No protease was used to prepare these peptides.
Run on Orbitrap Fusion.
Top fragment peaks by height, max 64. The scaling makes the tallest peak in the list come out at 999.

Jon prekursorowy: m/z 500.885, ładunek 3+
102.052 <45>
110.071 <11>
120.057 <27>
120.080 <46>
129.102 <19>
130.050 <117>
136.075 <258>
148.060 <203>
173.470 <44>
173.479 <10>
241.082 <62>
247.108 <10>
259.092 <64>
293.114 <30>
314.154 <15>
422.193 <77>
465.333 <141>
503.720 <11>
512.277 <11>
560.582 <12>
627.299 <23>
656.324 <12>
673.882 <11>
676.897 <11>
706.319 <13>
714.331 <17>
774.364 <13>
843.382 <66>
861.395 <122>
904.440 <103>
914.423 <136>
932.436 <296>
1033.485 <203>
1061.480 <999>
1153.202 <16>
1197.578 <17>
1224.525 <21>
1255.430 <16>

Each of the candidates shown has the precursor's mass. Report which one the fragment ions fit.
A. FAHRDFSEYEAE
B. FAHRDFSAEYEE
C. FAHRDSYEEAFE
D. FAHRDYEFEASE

Answer: B
Tally of matched b and y ions: 6 for A, 9 for B, 6 for C and 4 for D.

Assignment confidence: 0.99
Assignments:
* 110.071 = immonium H
* 120.080 = immonium F
* 130.050 = y1-H2O
* 136.075 = immonium Y
* 148.060 = y1
* 259.092 = y2-H2O
* 293.114 = internal EY
* 314.154 = b5^2
* 422.193 = b7-H2O^2
* 512.277 = b4
* 627.299 = b5
* 774.364 = b6
* 843.382 = b7-H2O
* 861.395 = b7
* 904.440 = a8
* 914.423 = b8-H2O
* 932.436 = b8
* 1033.485 = a9
* 1061.480 = b9
* 1224.525 = b10